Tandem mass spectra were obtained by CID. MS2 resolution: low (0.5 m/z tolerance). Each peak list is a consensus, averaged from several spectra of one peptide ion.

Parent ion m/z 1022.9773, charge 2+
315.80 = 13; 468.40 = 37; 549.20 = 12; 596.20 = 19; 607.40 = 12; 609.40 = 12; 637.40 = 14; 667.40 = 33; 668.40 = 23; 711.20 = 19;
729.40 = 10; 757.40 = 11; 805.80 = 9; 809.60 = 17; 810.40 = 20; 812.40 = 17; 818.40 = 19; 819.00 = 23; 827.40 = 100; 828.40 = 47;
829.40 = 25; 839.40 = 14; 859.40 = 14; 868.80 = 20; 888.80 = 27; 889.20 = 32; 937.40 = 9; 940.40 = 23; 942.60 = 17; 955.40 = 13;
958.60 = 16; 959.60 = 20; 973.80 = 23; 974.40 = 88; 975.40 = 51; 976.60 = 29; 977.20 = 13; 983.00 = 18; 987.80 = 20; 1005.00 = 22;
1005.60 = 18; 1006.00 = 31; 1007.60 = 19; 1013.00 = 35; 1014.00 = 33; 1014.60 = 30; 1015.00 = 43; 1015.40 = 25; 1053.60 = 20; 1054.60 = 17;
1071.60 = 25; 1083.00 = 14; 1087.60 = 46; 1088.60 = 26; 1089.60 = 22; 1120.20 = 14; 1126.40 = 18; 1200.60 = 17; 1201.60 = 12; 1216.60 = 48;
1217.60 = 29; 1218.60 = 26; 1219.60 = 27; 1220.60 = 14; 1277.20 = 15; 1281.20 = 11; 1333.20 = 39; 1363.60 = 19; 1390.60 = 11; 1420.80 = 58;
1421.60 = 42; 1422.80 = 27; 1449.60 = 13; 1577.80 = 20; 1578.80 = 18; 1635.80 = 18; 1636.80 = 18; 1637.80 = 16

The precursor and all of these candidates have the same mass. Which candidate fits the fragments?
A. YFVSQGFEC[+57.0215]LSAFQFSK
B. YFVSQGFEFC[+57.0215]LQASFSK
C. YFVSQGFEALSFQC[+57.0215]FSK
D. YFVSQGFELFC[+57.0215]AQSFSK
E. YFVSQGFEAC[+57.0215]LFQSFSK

(D)
The matched b and y ions number 9 for A, 13 for B, 9 for C, 18 for D and 13 for E.

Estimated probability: 0.99
Identified fragments: 468.40 -> y4, 596.20 -> y5, 607.40 -> b5-H2O, 667.40 -> y6, 810.40 -> y7-NH3, 812.40 -> b7-NH3, 818.40 -> y14 2+, 827.40 -> y7, 828.40 -> y7 13C, 829.40 -> b7, 940.40 -> b8-H2O, 958.60 -> b8, 974.40 -> y8, 975.40 -> y8 13C, 1053.60 -> b9-H2O, 1054.60 -> b9-H2O 13C, 1071.60 -> b9, 1087.60 -> y9, 1088.60 -> y9 13C, 1200.60 -> b10-H2O, 1216.60 -> y10, 1217.60 -> y10 13C, 1363.60 -> y11, 1420.80 -> y12, 1449.60 -> b12, 1577.80 -> b13, 1578.80 -> b13 13C, 1635.80 -> y14, 1636.80 -> y14 13C